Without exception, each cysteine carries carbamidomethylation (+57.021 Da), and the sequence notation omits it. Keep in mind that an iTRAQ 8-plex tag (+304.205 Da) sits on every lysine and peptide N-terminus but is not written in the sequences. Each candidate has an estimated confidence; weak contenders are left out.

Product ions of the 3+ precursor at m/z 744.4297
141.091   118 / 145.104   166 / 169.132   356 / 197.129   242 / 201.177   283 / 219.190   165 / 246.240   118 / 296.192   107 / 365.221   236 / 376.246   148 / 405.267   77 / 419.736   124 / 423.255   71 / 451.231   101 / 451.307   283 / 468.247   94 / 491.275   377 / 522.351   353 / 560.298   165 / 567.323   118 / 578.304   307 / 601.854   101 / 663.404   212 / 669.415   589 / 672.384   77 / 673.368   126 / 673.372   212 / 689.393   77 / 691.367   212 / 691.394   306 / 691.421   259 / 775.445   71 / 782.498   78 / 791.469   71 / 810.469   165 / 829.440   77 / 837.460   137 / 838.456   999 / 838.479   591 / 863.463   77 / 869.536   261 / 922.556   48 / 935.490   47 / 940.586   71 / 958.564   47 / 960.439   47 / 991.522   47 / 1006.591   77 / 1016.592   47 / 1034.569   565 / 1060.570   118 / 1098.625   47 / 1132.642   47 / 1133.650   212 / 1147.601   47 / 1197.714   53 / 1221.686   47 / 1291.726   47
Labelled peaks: {"451.307": "y(1)+ +K", "522.351": "y(2)+ +A", "669.415": "y(3)+ +F", "782.498": "y(4)+ +I", "869.536": "y(5)+ +S", "940.586": "y(6)+ +A", "1098.625": "y(8)+ +SA", "1197.714": "y(9)+ +V", "376.246": "b(1)+ +A", "491.275": "b(2)+ +D", "578.304": "b(3)+ +S", "691.394": "b(4)+ +L", "838.456": "b(5)+ +F", "935.490": "b(6)+ +P", "1034.569": "b(7)+ +V", "1133.650": "b(8)+ +V", "1291.726": "b(10)+ +SA", "922.556": "y(6)-H2O+", "560.298": "b(3)-H2O+", "673.372": "b(4)-H2O+", "1016.592": "b(7)-H2O+", "169.132": "internal-PV-CO", "197.129": "internal-PV"}
Candidate peptides:
- ADSLFPVVSAASIFAK | high, 99%
Chemical formula: C90[13C]14H167N23[15N]2O28
Calculated monoisotopic mass: 2230.2823 Da
Bond coverage: 14 of 15
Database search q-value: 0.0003
Taxon: Mus musculus
Precursor neutral mass: 2230.267 Da
Order taken from the database: S9-A10

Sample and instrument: The material is from Mus musculus. The sample: material: cultured fibroblast cells; time: 24 h treatment; medium: DMEM with 10% fetal bovine serum; mixed in run: normal NIH-3T3 and Ras-transformed NIH-3T3 cells treated with vehicle (DMSO), geldanamycin, PU-H71 or pochoxime A. Proteins were proteolysed with trypsin. Data were collected on TripleTOF 5600.